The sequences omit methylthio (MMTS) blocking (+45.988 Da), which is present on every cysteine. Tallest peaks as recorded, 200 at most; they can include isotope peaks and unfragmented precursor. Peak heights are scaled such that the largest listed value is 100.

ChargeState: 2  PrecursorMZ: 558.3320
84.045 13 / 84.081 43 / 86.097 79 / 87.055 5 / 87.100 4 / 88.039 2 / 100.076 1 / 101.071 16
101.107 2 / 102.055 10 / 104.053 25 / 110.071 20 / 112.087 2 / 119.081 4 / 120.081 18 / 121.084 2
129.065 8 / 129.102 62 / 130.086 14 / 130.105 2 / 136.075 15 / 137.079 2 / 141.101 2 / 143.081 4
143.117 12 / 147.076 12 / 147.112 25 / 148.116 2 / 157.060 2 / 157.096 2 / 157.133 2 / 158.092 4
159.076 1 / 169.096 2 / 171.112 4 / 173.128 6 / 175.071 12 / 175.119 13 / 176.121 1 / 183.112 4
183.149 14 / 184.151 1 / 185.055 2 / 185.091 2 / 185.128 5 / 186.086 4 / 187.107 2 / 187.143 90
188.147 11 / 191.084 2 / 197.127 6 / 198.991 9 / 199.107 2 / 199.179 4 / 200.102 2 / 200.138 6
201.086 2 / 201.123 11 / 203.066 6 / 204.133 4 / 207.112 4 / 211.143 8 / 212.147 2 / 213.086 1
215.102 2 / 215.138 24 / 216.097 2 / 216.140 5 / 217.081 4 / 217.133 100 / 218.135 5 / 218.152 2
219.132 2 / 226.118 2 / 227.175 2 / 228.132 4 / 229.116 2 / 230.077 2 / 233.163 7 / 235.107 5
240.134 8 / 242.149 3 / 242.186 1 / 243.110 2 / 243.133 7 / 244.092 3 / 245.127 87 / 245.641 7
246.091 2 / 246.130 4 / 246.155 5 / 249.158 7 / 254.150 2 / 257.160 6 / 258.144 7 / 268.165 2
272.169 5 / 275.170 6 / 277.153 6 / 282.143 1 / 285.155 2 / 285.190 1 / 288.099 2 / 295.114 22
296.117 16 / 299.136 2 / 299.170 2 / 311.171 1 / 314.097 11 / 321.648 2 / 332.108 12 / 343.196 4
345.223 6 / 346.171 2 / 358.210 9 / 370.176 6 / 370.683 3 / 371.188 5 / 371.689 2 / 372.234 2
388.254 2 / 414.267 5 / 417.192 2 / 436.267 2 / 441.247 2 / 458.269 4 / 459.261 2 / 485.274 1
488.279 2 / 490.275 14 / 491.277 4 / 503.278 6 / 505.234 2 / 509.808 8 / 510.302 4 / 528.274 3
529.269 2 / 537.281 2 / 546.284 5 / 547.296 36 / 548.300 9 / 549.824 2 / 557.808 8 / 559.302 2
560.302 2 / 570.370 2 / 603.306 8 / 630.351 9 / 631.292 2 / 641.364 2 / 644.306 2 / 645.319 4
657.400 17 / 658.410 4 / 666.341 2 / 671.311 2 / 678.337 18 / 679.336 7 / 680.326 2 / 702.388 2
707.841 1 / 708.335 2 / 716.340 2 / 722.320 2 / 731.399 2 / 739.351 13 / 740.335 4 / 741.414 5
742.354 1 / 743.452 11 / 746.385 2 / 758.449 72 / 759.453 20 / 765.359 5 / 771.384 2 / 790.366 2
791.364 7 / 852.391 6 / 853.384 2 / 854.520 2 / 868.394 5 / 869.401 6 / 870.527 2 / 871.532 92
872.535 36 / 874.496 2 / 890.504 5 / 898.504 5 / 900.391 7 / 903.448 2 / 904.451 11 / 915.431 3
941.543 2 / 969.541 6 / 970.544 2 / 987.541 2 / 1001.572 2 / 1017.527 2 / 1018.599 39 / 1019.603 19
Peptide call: PFITSRPVAK - confident
Mods: none; Chemical formula: C52H86N14O13; Calculated mass: 1114.6499 Da; Protein match: Protein ECM21 (ECM21, P38167); Location: 2-11; Organism: Saccharomyces cerevisiae
Explained peaks: 217.13 [a2]; 871.53 [y8]; 187.14 [internal-IT-28]; 245.13 [b2]; 86.10 [imm L/I]; 758.45 [y7]; 129.10 [y1-18]; 84.08 [imm K-17]; 1018.60 [y9]; 872.54 [y8 M+1]; 147.11 [y1]; 215.14 [internal-IT]; 759.45 [y7 M+1]; 1019.60 [y9 M+1]; 120.08 [imm F]; 657.40 [y6]; 130.09 [y1-17]; 143.12 [internal-VA-28]; 188.15 [internal-IT-28 M+1]; 201.12 [y2-17]; 358.21 [b3]; 509.81 [y9^2]; 197.13 [internal-PV]; 200.14 [y2-18]; 969.54 [b9]; 216.14 [internal-IT M+1]; 741.41 [y7-17]; 414.27 [y4]; 218.14 [a2 M+1]; 898.50 [b8]; 546.28 [b5]; 246.13 [b2 M+1]; 171.11 [internal-VA]; 87.10 [imm L/I M+1]; 458.27 [internal-ITSR]; 528.27 [b5-18]; 702.39 [b6]; 1001.57 [y9-17]; 112.09 [imm R-17]; 218.15 [y2]; 101.11 [imm K]; 130.11 [y1-18 M+1]; 121.08 [imm F M+1]; 441.25 [b4-18]; 268.17 [internal-PVA]; 436.27 [y8^2]; 148.12 [y1 M+1]; 459.26 [b4]; 570.37 [y5]; 970.54 [b9 M+1]; 485.27 [b9^2]

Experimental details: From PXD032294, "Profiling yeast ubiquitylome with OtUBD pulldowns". Organism: Saccharomyces cerevisiae. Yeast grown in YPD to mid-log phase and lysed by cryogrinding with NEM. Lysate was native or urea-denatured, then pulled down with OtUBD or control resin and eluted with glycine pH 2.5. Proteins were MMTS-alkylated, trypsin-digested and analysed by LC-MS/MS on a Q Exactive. Recorded for this sample: material: whole cell lysate, affinity pulldown eluate; medium: YPD; time: mid-exponential phase. The protein sample was treated with trypsin for digestion. The instrument was Q Exactive.